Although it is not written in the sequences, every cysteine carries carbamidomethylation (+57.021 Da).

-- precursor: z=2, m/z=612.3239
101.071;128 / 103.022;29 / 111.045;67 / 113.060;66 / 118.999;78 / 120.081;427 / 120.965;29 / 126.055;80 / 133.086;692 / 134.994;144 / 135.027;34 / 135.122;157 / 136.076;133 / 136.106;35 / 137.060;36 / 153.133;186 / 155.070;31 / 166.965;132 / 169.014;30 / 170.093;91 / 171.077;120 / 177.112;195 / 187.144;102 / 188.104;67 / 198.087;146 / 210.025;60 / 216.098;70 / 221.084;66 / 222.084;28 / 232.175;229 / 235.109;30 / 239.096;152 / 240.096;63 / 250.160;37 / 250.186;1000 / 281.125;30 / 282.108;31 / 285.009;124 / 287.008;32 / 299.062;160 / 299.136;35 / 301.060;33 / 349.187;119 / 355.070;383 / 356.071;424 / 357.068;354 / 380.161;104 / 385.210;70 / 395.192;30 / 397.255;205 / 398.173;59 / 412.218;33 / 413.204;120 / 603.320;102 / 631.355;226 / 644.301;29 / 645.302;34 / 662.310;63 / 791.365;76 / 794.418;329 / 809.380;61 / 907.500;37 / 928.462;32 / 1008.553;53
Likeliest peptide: QSTLYSFFPK(+6.02)
Confidence: almost certain
Mods: a heavy SILAC label on K10 | Calculated monoisotopic mass: 1222.6330 Da | Precursor mass error: +0.2 ppm | Bond coverage: 7 of 9 | Precursor neutral mass: 1222.633 Da | Order not fixed by the main ion series: Q1-S2, S6-F7
Fragment assignments: 153.133 -> y1, 250.186 -> y2, 397.255 -> y3, 631.355 -> y5, 794.418 -> y6, 907.500 -> y7, 1008.553 -> y8, 216.098 -> b2, 135.122 -> y1-H2O, 136.106 -> y1-NH3, 232.175 -> y2-H2O, 198.087 -> b2-H2O, 299.136 -> b3-H2O, 412.218 -> b4-H2O, 413.204 -> b4-NH3, 662.310 -> b6-H2O, 809.380 -> b7-H2O, 101.071 -> a1, 188.104 -> a2, 603.320 -> prec-H2O++, 235.109 -> int SF, 380.161 -> int YSF-H2O, 398.173 -> int YSF, 120.081 -> immonium F, 136.076 -> immonium Y

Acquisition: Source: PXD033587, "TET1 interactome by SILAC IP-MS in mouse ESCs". The sample was taken from Mus musculus. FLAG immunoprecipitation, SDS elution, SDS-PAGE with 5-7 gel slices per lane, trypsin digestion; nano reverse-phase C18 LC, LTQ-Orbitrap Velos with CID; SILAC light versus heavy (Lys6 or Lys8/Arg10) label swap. The proteins underwent trypsin digestion. Precursors were fragmented using HCD; instrument: LTQ Orbitrap Velos.